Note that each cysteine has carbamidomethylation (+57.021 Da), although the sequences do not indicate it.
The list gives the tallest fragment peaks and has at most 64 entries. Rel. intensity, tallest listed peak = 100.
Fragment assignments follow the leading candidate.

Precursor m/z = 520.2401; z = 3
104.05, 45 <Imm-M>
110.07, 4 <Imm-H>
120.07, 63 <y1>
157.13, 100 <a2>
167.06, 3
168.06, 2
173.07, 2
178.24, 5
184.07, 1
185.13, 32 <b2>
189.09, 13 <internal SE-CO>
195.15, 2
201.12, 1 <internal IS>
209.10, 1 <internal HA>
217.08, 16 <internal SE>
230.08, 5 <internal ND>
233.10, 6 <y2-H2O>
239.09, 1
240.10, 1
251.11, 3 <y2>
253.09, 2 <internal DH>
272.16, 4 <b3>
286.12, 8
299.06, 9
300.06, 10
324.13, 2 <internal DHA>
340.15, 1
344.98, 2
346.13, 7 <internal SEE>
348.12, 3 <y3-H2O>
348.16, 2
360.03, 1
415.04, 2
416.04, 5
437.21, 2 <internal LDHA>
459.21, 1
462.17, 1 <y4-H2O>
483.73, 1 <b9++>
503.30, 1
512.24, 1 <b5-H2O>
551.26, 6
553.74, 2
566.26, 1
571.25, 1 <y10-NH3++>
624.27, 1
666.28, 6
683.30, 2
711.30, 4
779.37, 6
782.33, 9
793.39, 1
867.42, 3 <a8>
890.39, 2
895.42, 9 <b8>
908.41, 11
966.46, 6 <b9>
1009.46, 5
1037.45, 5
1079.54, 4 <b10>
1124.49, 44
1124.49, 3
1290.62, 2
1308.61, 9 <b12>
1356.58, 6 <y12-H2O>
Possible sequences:
#1 AISEELDHALNDMT (prob. 99%)
Molecular formula: C64H103N17O26S; Calculated monoisotopic mass: 1557.6981 Da; Precursor error: +0.2 ppm; Backbone bonds with an ion: 7 of 13; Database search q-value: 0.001; Neutral mass: 1557.698 Da; Termini: one end was not made by the enzyme; Residues whose order the peaks leave open: A1-I2, E4-H8, N11-D12

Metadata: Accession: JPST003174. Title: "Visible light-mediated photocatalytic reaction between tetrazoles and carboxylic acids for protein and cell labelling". Experimental condition: material: aldolase protein. Digestion: trypsin. Precursors were fragmented using HCD.